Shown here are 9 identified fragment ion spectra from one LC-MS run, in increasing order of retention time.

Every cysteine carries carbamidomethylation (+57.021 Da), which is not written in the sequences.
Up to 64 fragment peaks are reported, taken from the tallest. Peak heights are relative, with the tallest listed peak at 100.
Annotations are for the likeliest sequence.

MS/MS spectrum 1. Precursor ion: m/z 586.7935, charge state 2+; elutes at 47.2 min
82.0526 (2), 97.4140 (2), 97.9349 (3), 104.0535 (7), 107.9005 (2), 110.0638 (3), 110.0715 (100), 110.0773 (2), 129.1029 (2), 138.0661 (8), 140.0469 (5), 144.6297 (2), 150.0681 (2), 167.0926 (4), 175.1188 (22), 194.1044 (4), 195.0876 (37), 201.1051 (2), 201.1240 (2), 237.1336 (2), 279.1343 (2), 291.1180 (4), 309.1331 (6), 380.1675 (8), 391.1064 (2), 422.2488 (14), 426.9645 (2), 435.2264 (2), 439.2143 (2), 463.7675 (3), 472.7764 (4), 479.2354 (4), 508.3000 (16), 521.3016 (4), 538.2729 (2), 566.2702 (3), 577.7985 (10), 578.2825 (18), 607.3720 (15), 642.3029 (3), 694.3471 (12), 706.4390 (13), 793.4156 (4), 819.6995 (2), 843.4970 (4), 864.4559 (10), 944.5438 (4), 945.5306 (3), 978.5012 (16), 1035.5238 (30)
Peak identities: 175.1188 = y1 +R, 694.3471 = y5, 793.4156 = y6 +V, 864.4559 = y7 +A, 978.5012 = y8 +N, 1035.5238 = y9 +G, 195.0876 = b2 +HG, 309.1331 = b3 +N, 380.1675 = b4 +A, 479.2354 = b5 +V, 642.3029 = b6 +Y, 291.1180 = b3-H2O, 167.0926 = a2, 578.2825 = p-NH3^2, 110.0715 = imm(H)
Plausible peptides:
1. HGNAVYLNER [99%]
Formula: C50H77N17O16
Calculated mass: 1171.5734 Da
Error: -0.8 ppm
Matched intensity: 64%
Bonds covered: 7 of 9

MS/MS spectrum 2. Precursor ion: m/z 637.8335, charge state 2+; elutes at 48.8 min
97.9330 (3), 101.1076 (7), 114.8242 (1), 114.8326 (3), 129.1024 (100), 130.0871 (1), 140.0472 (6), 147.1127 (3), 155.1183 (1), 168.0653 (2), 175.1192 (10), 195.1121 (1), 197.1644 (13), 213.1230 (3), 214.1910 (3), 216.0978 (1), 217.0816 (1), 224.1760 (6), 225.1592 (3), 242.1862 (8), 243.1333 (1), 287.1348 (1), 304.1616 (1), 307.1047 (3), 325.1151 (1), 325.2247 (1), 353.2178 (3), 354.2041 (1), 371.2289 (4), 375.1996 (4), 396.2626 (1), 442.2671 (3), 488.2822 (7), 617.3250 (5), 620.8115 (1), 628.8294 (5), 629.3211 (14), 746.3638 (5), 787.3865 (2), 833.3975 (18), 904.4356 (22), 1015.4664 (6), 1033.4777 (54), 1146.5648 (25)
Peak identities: 175.1192 = y1 +R, 304.1616 = y2 +E, 375.1996 = y3 +A, 488.2822 = y4 +I, 617.3250 = y5 +E, 746.3638 = y6 +E, 833.3975 = y7 +S, 904.4356 = y8 +A, 1033.4777 = y9 +E, 1146.5648 = y10 +I, 242.1862 = b2 +KI, 371.2289 = b3 +E, 442.2671 = b4 +A, 787.3865 = b7 +SEE, 287.1348 = y2-NH3, 1015.4664 = y9-H2O, 224.1760 = b2-H2O, 225.1592 = b2-NH3, 353.2178 = b3-H2O, 354.2041 = b3-NH3, 101.1076 = a1, 214.1910 = a2, 628.8294 = p-H2O^2, 629.3211 = p-NH3^2, 217.0816 = internal-SE, 243.1333 = internal-IE
Plausible peptides:
1. KIEASEEIAER [99%]
Formula: C53H91N15O21
Calculated mass: 1273.6514 Da
Error: +0.8 ppm
Matched intensity: 60%
Bonds covered: 10 of 10

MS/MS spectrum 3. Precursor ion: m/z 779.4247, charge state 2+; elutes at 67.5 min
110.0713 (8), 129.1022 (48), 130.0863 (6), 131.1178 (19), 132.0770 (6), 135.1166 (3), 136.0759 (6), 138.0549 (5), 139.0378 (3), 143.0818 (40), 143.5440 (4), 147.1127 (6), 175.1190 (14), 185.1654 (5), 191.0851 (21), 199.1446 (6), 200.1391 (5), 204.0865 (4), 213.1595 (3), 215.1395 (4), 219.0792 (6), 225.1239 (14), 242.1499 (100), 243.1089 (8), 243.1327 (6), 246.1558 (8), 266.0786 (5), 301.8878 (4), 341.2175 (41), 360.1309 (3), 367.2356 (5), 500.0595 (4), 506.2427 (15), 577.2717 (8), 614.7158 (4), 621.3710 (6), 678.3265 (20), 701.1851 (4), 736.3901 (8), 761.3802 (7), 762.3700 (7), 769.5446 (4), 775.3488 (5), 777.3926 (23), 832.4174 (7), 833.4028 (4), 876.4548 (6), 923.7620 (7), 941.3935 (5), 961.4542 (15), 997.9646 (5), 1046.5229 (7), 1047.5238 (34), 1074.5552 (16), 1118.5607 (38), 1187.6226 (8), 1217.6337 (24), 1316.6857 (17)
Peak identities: 147.1127 = y1 +K, 506.2427 = y4 +CQA, 577.2717 = y5 +A, 678.3265 = y6 +T, 777.3926 = y7 +V, 876.4548 = y8 +V, 1047.5238 = y10 +GN, 1118.5607 = y11 +A, 1217.6337 = y12 +V, 1316.6857 = y13 +V, 242.1499 = b2 +LQ, 341.2175 = b3 +V, 129.1022 = y1-H2O, 130.0863 = y1-NH3, 200.1391 = y2-H2O, 225.1239 = b2-NH3, 199.1446 = internal-VV, 243.1089 = internal-AGN, 360.1309 = internal-ACQ
Plausible peptides:
1. LQVVAGNVVTACQAK [99%]
Formula: C66H116N20O21S
Calculated mass: 1556.8345 Da
Error: +0.2 ppm
Matched intensity: 58%
Bonds covered: 10 of 14

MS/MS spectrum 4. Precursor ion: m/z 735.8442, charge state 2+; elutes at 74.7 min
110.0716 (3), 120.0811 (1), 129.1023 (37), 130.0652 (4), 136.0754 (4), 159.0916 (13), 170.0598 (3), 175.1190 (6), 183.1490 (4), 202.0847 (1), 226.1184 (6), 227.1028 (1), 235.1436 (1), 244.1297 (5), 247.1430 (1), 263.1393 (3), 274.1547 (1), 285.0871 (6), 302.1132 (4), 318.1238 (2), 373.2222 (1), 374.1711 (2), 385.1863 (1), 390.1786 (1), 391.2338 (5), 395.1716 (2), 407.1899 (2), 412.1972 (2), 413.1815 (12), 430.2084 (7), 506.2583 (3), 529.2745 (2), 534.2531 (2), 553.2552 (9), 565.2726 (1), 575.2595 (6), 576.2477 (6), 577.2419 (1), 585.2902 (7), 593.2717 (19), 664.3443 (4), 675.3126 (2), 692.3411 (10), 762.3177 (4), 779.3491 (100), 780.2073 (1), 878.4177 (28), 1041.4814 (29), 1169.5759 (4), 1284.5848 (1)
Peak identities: 175.1190 = y1 +R, 553.2552 = y4 +FAC, 779.3491 = y6 +PE, 390.1786 = y6^2, 878.4177 = y7 +V, 1041.4814 = y8 +Y, 1169.5759 = y9 +K, 585.2902 = y9^2, 302.1132 = b2 +WD, 430.2084 = b3 +K, 593.2717 = b4 +Y, 692.3411 = b5 +V, 318.1238 = y2-NH3, 762.3177 = y6-NH3, 412.1972 = b3-H2O, 413.1815 = b3-NH3, 575.2595 = b4-H2O, 576.2477 = b4-NH3, 675.3126 = b5-NH3, 565.2726 = a4, 664.3443 = a5, 227.1028 = internal-PE, 235.1436 = internal-YV-CO, 244.1297 = internal-DK, 263.1393 = internal-YV, 374.1711 = internal-PEF, 391.2338 = internal-KYV, 407.1899 = internal-DKY, 506.2583 = internal-DKYV, 120.0811 = imm(F), 136.0754 = imm(Y), 159.0916 = imm(W)
Plausible peptides:
1. WDKYVPEFACR [99%]
Formula: C68H95N17O18S
Calculated mass: 1469.6762 Da
Error: -1.6 ppm
Matched intensity: 80%
Bonds covered: 6 of 10

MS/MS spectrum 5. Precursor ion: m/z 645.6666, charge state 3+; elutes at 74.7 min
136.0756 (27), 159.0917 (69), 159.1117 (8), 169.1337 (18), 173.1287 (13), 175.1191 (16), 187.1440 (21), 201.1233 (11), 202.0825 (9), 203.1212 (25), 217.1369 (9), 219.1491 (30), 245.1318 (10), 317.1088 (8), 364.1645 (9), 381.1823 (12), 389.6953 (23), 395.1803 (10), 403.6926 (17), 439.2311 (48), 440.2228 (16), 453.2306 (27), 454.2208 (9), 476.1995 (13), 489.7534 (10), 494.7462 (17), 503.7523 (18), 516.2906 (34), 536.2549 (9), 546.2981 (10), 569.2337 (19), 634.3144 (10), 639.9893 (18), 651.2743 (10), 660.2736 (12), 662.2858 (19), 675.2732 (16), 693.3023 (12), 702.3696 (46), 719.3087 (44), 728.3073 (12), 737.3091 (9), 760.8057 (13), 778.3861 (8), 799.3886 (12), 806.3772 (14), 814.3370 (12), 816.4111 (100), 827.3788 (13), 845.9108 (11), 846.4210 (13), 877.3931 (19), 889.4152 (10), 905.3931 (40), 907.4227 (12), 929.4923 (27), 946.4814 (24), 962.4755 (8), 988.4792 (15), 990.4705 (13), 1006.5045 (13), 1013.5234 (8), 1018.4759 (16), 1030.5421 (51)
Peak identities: 175.1191 = y1 +R, 516.2906 = y4 +NNI, 702.3696 = y5 +W, 816.4111 = y6 +N, 929.4923 = y7 +I, 1030.5421 = y8 +T, 806.3772 = b6, 403.6926 = b6^2, 453.2306 = b7^2 +V, 1006.5045 = b8 +T, 503.7523 = b8^2, 799.3886 = y6-NH3, 1013.5234 = y8-NH3, 395.1803 = b6-NH3^2, 988.4792 = b8-H2O, 494.7462 = b8-H2O^2, 778.3861 = a6, 639.9893 = p-NH3^3, 173.1287 = internal-VT-CO, 201.1233 = internal-VT, 136.0756 = imm(Y), 159.0917 = imm(W)
Plausible peptides:
1. KDRDQYVTINWNNIR [99%]
Formula: C84H131N27O26
Calculated mass: 1933.9759 Da
Error: +1.1 ppm
Matched intensity: 46%
Bonds covered: 7 of 14

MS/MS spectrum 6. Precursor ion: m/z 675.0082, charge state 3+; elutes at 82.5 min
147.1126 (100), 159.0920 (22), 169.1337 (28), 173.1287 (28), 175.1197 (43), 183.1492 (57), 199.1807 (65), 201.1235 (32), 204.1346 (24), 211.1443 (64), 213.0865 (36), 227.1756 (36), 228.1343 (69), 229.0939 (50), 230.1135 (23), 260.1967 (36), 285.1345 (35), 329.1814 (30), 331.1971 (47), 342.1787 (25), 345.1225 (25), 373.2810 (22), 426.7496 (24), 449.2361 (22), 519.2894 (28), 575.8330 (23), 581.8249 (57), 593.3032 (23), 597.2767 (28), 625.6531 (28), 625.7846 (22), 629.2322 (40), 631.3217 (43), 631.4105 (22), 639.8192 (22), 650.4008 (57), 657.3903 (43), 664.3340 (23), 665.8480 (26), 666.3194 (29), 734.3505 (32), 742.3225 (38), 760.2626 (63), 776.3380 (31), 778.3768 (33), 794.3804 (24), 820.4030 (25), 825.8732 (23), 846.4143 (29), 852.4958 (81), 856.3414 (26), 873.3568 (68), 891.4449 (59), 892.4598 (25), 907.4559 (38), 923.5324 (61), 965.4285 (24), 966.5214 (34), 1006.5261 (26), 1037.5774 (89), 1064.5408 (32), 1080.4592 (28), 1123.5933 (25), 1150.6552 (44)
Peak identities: 147.1126 = y1 +K, 260.1967 = y2 +L, 373.2810 = y3 +I, 852.4958 = y8, 426.7496 = y8^2, 923.5324 = y9 +A, 1037.5774 = y10 +N, 519.2894 = y10^2, 1150.6552 = y11 +I, 575.8330 = y11^2, 873.3568 = b8, 776.3380 = b15^2, 825.8732 = b16^2 +V, 856.3414 = b8-NH3, 629.2322 = internal-PDNCAA
Plausible peptides:
1. MPDNCAAIINAGGHEVILK [99%]
Formula: C86H143N25O27S2
Calculated mass: 2022.0027 Da
Error: +0.1 ppm
Matched intensity: 29%
Bonds covered: 8 of 18

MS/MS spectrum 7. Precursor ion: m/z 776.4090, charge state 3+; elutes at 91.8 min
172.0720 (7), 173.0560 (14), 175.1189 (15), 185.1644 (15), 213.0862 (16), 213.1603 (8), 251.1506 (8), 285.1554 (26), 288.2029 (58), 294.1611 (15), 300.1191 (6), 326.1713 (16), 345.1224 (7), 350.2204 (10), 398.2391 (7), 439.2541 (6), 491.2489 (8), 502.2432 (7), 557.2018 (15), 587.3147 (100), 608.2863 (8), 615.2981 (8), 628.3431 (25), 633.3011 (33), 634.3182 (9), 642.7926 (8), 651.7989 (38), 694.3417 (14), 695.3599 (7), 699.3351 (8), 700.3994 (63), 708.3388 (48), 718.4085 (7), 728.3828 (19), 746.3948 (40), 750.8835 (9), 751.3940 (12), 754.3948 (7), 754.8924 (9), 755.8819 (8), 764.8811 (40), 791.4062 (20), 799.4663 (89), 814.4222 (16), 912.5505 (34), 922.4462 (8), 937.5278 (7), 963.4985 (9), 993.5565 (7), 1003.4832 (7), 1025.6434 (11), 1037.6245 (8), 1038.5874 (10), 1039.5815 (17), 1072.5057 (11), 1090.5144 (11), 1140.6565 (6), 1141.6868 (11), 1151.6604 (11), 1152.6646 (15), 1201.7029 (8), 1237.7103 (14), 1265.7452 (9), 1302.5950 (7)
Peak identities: 175.1189 = y1 +R, 288.2029 = y2 +L, 587.3147 = y5 +PSD, 294.1611 = y5^2, 700.3994 = y6 +L, 799.4663 = y7 +V, 912.5505 = y8 +L, 1025.6434 = y9 +L, 1140.6565 = y10 +D, 1237.7103 = y11 +P, 746.3948 = b7, 1003.4832 = b9 +PC, 502.2432 = b9^2, 1090.5144 = b10 +S, 1302.5950 = b12 +PD, 651.7989 = b12^2, 708.3388 = b13^2 +L, 764.8811 = b14^2 +L, 814.4222 = b15^2 +V, 285.1554 = y5-H2O^2, 615.2981 = b6-H2O, 728.3828 = b7-H2O, 1072.5057 = b10-H2O, 642.7926 = b12-H2O^2, 699.3351 = b13-H2O^2, 755.8819 = b14-H2O^2, 185.1644 = internal-LV-CO, 213.0862 = internal-PD, 213.1603 = internal-LV, 300.1191 = internal-SPD, 326.1713 = internal-PDL, 345.1224 = internal-PCS, 439.2541 = internal-PDLL, 557.2018 = internal-PCSPD
Plausible peptides:
1. LSHHGTLPCSPDLLVLPSDLR [99%]
Formula: C102H167N29O31S
Calculated mass: 2326.2104 Da
Error: -2.2 ppm
Matched intensity: 71%
Bonds covered: 11 of 20

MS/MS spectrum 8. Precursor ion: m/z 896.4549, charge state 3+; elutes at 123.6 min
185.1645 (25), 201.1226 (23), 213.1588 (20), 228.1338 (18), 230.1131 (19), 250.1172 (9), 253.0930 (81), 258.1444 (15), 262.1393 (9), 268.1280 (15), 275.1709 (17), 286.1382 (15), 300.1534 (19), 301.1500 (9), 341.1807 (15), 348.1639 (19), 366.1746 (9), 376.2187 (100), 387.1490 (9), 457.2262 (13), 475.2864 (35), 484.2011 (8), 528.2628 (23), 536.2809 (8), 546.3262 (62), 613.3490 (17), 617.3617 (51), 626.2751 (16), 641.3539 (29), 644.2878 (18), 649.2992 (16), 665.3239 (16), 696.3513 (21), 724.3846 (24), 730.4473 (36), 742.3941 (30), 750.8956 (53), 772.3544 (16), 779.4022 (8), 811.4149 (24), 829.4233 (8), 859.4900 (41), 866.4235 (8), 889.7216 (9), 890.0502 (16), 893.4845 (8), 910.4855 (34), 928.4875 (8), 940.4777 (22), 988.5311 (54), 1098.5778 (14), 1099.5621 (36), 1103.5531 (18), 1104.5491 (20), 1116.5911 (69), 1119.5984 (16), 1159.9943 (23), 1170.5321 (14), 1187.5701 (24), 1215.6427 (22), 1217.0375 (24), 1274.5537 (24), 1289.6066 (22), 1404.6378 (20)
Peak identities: 275.1709 = y2 +QK, 376.2187 = y3 +T, 475.2864 = y4 +V, 546.3262 = y5 +A, 617.3617 = y6 +A, 730.4473 = y7 +L, 859.4900 = y8 +E, 988.5311 = y9 +E, 1116.5911 = y10 +Q, 1215.6427 = y11 +V, 750.8956 = y14^2 +PST, 213.1588 = b2 +VL, 457.2262 = b4 +ED, 528.2628 = b5 +A, 641.3539 = b6 +L, 742.3941 = b7 +T, 829.4233 = b8 +S, 928.4875 = b9 +V, 1187.5701 = b12 +SGD, 258.1444 = y2-NH3, 1098.5778 = y10-H2O, 1099.5621 = y10-NH3, 724.3846 = b7-H2O, 811.4149 = b8-H2O, 910.4855 = b9-H2O, 185.1645 = a2, 201.1226 = internal-TV, 228.1338 = internal-VQ, 230.1131 = internal-TQ, 268.1280 = internal-PST-H2O, 286.1382 = internal-PST, 300.1534 = internal-DAL, 387.1490 = internal-QEE
Plausible peptides:
1. VLEDALTSVSGDPSTVQEELAAVTQK [99%]
Formula: C114H191N29O45
Calculated mass: 2686.3549 Da
Error: -4.5 ppm
Matched intensity: 65%
Bonds covered: 18 of 25

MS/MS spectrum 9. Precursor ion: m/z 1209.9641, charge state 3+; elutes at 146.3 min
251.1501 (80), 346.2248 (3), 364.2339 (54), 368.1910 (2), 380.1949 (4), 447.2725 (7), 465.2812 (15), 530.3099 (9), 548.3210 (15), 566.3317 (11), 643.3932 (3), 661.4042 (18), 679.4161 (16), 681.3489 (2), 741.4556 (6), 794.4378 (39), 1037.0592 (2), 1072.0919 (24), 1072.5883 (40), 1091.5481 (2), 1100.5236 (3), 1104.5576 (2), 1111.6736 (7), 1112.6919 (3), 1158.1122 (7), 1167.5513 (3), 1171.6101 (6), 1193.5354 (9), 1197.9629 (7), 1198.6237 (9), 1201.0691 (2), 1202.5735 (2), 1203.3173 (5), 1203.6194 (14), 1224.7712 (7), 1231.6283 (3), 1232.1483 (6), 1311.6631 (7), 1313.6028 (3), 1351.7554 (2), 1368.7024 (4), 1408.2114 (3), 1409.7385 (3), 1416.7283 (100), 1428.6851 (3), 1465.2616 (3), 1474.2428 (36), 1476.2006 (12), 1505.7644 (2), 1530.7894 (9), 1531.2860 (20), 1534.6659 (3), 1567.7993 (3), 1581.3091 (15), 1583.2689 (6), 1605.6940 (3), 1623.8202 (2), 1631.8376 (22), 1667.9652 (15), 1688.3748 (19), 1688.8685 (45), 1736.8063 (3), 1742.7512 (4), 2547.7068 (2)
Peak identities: 741.4556 = y7, 1111.6736 = y11, 1224.7712 = y12 +I, 251.1501 = b2 +LH, 364.2339 = b3 +L, 465.2812 = b4 +T, 566.3317 = b5 +T, 679.4161 = b6 +I, 794.4378 = b7 +D, 1311.6631 = b11, 1368.7024 = b12 +G, 1202.5735 = b21^2, 1623.8202 = y30-H2O^2, 346.2248 = b3-H2O, 447.2725 = b4-H2O, 548.3210 = b5-H2O, 661.4042 = b6-H2O
Plausible peptides:
1. LHLTTIDPICFGDAFTGVERCITGVLPTLAALR [90%]
Formula: C162H263N43O47S2
Calculated mass: 3626.8953 Da
Error: -6.8 ppm
Matched intensity: 37%
Bonds covered: 11 of 32

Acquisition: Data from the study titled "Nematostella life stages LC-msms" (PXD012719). Organism(s): Nematostella vectensis. Proteins were digested with trypsin. Recorded with HCD fragmentation (instrument: Q Exactive).